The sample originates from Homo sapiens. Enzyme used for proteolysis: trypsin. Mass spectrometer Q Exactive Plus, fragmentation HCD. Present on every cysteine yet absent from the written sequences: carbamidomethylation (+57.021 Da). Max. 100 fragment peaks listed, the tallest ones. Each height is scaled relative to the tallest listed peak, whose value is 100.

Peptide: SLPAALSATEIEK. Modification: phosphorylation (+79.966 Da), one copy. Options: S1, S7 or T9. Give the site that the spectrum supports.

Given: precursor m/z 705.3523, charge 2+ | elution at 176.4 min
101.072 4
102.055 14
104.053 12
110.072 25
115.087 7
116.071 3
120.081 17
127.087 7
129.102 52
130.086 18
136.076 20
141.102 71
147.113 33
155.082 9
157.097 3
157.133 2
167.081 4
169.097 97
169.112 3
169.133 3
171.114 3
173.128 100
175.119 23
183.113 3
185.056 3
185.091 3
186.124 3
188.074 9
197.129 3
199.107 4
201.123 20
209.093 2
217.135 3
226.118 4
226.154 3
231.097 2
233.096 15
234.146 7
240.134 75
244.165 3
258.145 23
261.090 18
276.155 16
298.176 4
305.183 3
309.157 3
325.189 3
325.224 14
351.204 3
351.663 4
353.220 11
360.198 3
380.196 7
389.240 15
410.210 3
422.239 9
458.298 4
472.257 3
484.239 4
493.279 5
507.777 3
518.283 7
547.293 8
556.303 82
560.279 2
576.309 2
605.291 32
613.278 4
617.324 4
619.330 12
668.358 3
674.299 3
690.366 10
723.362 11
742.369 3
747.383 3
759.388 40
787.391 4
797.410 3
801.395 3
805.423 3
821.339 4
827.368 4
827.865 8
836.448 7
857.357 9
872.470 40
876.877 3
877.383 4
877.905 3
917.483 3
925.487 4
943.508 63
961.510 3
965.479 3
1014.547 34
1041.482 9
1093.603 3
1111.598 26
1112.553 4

Take y5 at 619.330 and y6 at 690.366: this evidence fits S7 and not T9. Compatible with b2 at 201.123, y11^2 at 605.291 and y7 at 857.357: S7. Not compatible: S1. The modified residue is S7: SLPAALS[+79.9663]ATEIEK.

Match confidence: high, 99%
Assignments: 147.11 -> y1 | 276.16 -> y2 | 389.24 -> y3 | 518.28 -> y4 | 619.33 -> y5 | 690.37 -> y6 | 857.36 -> y7 | 1041.48 -> y9 | 605.29 -> y11^2 | 201.12 -> b2 | 298.18 -> b3 | 129.10 -> y1-H2O | 130.09 -> y1-NH3 | 258.15 -> y2-H2O | 759.39 -> y7-H3PO4 | 380.20 -> y7-H3PO4^2 | 872.47 -> y8-H3PO4 | 943.51 -> y9-H3PO4 | 472.26 -> y9-H3PO4^2 | 1014.55 -> y10-H3PO4 | 507.78 -> y10-H3PO4^2 | 1111.60 -> y11-H3PO4 | 556.30 -> y11-H3PO4^2 | 183.11 -> b2-H2O | 351.20 -> b4-H2O | 422.24 -> b5-H2O | 173.13 -> a2 | 141.10 -> int(PA-CO) | 169.10 -> int(PA) | 231.10 -> int(TE) | 240.13 -> int(PAA) | 353.22 -> int(LPAA) | 102.06 -> imm E